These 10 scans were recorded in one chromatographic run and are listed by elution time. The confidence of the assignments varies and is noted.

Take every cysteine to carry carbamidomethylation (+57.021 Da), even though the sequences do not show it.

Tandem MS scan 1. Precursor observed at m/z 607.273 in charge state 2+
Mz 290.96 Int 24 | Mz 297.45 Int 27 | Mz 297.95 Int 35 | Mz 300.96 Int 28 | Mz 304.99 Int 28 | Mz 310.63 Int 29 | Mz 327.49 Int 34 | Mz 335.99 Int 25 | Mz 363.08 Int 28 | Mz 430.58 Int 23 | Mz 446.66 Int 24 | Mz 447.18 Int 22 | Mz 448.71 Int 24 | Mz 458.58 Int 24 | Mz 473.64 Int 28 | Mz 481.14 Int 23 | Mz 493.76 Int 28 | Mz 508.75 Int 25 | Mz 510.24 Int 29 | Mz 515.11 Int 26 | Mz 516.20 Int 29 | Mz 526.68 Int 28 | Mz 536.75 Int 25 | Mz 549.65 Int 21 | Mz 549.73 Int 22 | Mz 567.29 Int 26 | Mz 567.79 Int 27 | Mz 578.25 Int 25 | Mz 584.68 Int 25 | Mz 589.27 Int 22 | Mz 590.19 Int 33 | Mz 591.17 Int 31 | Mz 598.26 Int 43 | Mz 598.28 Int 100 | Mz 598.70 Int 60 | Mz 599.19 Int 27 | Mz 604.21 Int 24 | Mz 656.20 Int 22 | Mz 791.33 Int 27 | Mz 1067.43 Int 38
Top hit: REHGVY(ph)ASSK
Certainty: 0.85
Matched intensity: 11%
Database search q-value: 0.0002
Labelled peaks: parent-H2O^2 598.26, b9 1067.43, y7 791.33, b7^2 447.18

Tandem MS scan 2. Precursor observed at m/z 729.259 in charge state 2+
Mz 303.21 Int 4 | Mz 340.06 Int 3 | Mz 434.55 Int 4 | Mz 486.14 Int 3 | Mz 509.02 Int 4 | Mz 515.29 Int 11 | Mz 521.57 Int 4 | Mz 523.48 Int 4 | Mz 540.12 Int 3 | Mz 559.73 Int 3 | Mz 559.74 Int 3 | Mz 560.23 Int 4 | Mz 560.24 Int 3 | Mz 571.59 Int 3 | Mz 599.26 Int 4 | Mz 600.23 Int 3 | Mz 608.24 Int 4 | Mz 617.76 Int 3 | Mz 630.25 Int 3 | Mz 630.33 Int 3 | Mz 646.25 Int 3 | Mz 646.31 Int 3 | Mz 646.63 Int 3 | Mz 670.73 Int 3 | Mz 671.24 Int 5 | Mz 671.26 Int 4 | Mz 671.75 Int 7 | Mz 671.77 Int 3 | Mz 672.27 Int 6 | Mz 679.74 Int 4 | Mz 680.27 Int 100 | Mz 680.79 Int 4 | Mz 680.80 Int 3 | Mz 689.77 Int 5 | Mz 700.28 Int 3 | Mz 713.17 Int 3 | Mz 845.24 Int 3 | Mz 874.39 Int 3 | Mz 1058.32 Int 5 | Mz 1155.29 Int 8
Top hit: KS(ph)LSDSESDDS(ph)K
Certainty: 0.15
Competing matches: KSLS(ph)DSESDDS(ph)K 0.10; KS(ph)LSDSES(ph)DDSK 0.05; KSLS(ph)DSES(ph)DDSK 0.05
The fragments leave the site open.
Labelled peaks for the first candidate: parent-H3PO4^2 680.27

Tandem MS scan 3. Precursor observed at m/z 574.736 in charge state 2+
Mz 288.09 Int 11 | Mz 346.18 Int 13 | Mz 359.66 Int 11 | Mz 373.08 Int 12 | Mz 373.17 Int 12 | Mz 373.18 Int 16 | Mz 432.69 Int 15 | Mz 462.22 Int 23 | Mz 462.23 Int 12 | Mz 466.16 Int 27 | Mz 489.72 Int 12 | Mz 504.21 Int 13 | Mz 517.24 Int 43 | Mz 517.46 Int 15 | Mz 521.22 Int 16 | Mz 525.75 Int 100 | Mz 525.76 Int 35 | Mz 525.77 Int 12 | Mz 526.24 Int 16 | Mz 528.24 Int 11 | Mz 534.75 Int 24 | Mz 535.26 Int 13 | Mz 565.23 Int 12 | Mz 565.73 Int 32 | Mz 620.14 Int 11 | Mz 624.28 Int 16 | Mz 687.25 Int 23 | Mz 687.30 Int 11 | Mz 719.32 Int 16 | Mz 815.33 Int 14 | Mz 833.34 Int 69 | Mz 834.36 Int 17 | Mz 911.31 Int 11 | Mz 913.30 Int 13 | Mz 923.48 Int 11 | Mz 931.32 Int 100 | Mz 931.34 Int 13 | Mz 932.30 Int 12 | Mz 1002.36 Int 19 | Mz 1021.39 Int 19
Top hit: TRS(ph)FDEDAK
Certainty: 0.65
Competing matches: T(ph)RSFDEDAK 0.30
The fragments leave the site open.
Labelled peaks for the first candidate: parent-H3PO4^2 525.75, b7 931.32, b7-H3PO4 833.34, parent-H2O^2 565.73, b7^2 466.16, y4 462.22, b5 687.25, b8 1002.36, b7-H2O 913.30, b6-H3PO4^2 359.66

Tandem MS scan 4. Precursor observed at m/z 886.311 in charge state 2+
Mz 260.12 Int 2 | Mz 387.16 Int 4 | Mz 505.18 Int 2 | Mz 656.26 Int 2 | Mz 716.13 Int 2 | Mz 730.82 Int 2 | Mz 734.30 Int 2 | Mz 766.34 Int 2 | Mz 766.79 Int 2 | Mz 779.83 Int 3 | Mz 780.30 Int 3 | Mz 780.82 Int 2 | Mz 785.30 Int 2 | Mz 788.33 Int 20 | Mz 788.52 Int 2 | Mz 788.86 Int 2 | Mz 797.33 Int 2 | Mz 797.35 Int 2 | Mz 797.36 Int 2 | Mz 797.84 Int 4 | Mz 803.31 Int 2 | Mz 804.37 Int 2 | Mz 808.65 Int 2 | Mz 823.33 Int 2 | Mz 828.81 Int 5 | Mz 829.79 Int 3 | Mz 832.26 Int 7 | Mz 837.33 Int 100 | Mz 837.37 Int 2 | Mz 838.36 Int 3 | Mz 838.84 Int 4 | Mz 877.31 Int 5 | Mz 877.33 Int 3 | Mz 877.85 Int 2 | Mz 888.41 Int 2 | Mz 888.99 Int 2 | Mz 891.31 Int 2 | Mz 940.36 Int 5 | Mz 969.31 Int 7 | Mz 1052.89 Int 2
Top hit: DRDY(ph)SDHPSGGSY(ph)R
Certainty: 0.65
Competing matches: DRDY(ph)SDHPSGGS(ph)YR 0.10; DRDYS(ph)DHPSGGSY(ph)R 0.05; DRDY(ph)SDHPS(ph)GGSYR 0.05
The fragments leave the site open.
Labelled peaks for the first candidate: parent-H3PO4^2 837.33, b7 969.31, b6 832.26, y8 940.36, y13^2 828.81, parent-H2O^2 877.31, b3 387.16, y7 803.31, y3 505.18, y7-H2O 785.30

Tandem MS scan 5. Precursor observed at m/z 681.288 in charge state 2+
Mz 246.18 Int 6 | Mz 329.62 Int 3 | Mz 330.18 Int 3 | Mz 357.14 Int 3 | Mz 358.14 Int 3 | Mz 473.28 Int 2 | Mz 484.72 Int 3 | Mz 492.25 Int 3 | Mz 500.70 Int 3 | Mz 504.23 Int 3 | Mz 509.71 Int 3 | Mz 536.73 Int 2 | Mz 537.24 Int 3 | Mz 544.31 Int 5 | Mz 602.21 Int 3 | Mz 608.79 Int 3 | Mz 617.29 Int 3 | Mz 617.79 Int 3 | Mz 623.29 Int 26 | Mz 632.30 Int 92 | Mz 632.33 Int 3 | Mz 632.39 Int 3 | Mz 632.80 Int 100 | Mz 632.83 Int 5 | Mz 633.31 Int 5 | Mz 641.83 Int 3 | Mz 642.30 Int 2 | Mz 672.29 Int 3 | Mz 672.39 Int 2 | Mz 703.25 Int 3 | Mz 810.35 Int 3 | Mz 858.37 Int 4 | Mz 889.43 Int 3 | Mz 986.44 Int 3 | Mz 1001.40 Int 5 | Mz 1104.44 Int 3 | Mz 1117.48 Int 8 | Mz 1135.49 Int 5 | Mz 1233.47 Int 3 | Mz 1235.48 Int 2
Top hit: KMDETDAS(ph)SAVK
Certainty: 0.50
Competing matches: KMDETDASS(ph)AVK 0.45
The fragments leave the site open.
Labelled peaks for the first candidate: parent-H3PO4^2 iso1 632.80, parent-H3PO4^2 632.30, b11-H3PO4 1117.48, y2 246.18, y11-H3PO4 1135.49, y6-H3PO4 544.31, y8 858.37, y7-H3PO4^2 330.18, b3-NH3 358.14, b6-NH3 703.25, parent-H2O^2 672.29, y11 1233.47, b10-H3PO4^2 509.71, y9-H3PO4 889.43, y5-H3PO4 473.28, y6 642.30

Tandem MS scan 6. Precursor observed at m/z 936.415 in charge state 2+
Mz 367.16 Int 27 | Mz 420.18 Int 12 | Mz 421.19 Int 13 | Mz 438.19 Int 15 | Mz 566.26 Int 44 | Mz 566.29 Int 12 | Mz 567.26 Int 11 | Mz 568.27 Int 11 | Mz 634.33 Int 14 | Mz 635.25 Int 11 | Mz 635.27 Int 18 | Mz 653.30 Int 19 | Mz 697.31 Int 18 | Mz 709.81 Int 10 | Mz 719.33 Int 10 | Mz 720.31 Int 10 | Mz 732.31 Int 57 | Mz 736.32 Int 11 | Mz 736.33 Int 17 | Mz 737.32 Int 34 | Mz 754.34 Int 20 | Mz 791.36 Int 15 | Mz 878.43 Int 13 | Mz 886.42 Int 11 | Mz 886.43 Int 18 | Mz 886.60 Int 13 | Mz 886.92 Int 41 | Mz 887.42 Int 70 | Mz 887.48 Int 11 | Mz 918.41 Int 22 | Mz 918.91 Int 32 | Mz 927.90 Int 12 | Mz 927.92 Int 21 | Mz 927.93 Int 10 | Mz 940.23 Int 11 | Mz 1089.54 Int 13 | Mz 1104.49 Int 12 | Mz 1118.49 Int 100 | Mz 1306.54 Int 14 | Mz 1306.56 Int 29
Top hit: (pyro)-QPASAQSTPSTTPHSS(ph)PK
Certainty: 0.50
Competing matches: (pyro)-QPASAQSTPSTTPHS(ph)SPK 0.40
The fragments leave the site open.
Labelled peaks for the first candidate: y10 1118.49, parent-H3PO4^2 887.42, y6 732.31, b6 566.26, b8-NH3 737.32, y12 1306.56, b4 367.16, b8 754.34, b7 653.30, b7-H2O 635.27, b8-H2O 736.33, b5 438.19, y6-H3PO4 634.33, b5-H2O 420.18, parent-NH3^2 927.90, y5 635.25

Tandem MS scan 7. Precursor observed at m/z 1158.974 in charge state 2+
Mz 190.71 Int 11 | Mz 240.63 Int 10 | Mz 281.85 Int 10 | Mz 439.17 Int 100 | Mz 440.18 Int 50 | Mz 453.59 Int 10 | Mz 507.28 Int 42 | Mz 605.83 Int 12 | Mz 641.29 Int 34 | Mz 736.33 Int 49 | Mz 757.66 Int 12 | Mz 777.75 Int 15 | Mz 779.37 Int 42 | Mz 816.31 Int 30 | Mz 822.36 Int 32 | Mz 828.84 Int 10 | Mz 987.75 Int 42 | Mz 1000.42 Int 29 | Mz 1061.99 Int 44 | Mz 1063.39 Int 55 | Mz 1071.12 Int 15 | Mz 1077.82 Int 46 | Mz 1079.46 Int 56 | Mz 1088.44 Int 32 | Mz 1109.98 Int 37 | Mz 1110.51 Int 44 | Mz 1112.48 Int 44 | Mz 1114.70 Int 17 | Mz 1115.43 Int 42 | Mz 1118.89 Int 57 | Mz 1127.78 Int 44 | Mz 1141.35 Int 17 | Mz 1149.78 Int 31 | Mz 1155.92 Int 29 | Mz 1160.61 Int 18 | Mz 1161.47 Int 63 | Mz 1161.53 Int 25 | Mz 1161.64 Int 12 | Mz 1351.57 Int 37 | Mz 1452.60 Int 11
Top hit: AAGDGEATTPEERES(ph)PTVS(ph)PR
Certainty: 0.50
Labelled peaks: y3 439.17, b20-NH3^2 1063.39, y6 736.33, parent-H3PO4^2 1109.98, internal-PEERE 641.29, b11 1000.42

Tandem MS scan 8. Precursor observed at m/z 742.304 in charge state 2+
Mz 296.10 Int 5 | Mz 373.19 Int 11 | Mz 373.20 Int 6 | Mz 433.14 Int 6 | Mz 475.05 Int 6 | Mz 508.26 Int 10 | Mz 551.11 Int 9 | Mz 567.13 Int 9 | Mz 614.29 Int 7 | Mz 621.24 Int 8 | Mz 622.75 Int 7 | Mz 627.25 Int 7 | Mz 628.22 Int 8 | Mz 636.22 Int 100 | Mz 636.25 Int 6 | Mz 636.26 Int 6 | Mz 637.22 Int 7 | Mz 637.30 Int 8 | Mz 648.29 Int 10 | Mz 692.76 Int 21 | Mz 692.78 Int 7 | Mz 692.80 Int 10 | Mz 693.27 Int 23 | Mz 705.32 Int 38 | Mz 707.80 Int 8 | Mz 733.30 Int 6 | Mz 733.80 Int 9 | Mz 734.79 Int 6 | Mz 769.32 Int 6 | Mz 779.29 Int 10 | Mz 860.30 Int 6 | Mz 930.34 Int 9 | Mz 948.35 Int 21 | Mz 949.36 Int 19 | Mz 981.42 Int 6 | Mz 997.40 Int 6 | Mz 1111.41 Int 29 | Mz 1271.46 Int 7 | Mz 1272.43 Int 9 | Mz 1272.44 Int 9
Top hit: VLCYY(ph)GSQEER
Certainty: 0.98
Matched intensity: 57%
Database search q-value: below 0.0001
Labelled peaks: y9^2 636.22, y6 705.32, y8 1111.41, y10^2 iso1 693.27, y7 948.35, y10^2 692.76, b3 373.19, y5 648.29, b5 779.29, internal-CYY(ph) 567.13, y7-H2O 930.34, parent-H2O^2 733.30

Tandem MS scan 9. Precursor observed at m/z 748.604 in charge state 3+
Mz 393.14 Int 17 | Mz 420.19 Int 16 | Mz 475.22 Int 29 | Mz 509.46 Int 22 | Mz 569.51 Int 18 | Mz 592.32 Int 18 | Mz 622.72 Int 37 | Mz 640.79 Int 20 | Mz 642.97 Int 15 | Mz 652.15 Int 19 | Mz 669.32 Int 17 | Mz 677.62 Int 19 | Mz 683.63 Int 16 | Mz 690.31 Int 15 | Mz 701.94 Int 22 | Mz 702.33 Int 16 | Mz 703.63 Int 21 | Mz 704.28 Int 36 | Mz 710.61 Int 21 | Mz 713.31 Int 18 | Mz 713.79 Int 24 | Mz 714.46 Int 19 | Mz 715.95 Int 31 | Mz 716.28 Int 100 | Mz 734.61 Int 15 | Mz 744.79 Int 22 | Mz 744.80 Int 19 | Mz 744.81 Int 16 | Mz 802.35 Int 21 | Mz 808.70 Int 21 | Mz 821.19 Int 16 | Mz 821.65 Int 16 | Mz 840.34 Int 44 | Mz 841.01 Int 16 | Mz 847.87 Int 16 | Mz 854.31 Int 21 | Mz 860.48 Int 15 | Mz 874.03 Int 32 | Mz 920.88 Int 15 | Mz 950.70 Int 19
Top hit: YGDGGSS(ph)FQS(ph)TTGHCVHMR
Certainty: 0.10
Competing matches: YGDGGSSFQS(ph)TT(ph)GHCVHMR 0.10; YGDGGSSFQS(ph)T(ph)TGHCVHMR 0.05; YGDGGSS(ph)FQSTT(ph)GHCVHMR 0.05
The fragments leave the site open.
Labelled peaks for the first candidate: parent-H3PO4^3 715.95, y13^2 854.31, b4 393.14, y6^2 420.19, y5 702.33

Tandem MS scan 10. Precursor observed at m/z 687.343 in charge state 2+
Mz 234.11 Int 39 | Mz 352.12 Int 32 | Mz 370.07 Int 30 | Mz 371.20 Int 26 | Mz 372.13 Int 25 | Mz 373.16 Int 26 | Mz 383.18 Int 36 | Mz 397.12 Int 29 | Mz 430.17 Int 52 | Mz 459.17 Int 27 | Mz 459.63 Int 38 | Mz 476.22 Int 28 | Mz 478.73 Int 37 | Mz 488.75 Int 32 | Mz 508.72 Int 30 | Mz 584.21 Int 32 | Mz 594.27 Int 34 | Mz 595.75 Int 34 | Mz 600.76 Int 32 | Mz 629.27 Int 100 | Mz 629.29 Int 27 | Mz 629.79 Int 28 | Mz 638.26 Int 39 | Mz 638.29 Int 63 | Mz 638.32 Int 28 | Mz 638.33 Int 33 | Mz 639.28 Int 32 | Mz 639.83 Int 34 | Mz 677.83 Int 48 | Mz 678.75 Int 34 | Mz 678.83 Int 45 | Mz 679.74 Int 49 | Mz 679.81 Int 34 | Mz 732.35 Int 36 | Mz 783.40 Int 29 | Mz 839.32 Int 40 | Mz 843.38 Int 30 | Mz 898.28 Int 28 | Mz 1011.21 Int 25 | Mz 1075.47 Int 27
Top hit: KY(ph)TELQLEAAK
Certainty: 0.45
Competing matches: EPQRGMGSMPKR 0.05
Another sequence also explains some of the peaks.
Labelled peaks for the first candidate: parent-NH3^2 678.83, b7^2 478.73, b4-H2O 584.21, b2 372.13

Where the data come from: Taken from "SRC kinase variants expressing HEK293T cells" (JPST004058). Sampled organism(s): Homo sapiens. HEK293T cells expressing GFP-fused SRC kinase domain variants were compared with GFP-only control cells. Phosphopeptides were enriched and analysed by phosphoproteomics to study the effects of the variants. Experimental condition: strain: HEK293T; material: cell lysate; extract: TiO2 phosphopeptide enrichment. Protease: trypsin.